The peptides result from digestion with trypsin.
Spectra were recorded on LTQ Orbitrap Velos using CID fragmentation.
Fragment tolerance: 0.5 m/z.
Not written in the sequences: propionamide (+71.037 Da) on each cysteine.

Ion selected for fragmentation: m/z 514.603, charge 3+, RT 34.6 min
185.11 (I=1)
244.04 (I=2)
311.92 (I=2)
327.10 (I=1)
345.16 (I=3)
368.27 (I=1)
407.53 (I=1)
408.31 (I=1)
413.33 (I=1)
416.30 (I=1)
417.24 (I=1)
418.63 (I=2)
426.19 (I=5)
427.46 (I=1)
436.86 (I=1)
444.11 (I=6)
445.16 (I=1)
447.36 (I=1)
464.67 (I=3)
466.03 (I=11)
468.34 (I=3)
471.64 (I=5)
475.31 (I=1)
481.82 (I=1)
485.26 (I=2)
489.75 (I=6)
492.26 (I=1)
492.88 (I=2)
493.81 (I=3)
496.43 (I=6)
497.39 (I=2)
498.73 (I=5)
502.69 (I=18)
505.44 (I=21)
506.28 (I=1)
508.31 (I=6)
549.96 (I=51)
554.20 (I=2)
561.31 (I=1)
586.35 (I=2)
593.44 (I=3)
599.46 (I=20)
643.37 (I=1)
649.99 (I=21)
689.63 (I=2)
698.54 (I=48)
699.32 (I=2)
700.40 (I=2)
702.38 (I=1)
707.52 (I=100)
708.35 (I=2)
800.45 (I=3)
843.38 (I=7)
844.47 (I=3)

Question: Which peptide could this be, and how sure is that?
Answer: GADTVYVVDHPQLK (prob. 0.99)

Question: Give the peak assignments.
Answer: 549.96 (y9++) | 599.46 (y10++ +V) | 649.99 (y11++ +T) | 707.52 (y12++ +D) | 345.16 (b4+) | 444.11 (b5+ +V) | 698.54 (b13++) | 466.03 (y12-H2O+++) | 426.19 (b5-H2O+) | 445.16 (b5+ isotope)

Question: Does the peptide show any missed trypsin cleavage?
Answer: Missed sites: 0.

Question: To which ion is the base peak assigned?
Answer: The signal at m/z 707.52 corresponds to y12++, namely the last 12 residues (DTVYVVDHPQLK), charge 2+.

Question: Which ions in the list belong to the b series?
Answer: b4, b5 and b13.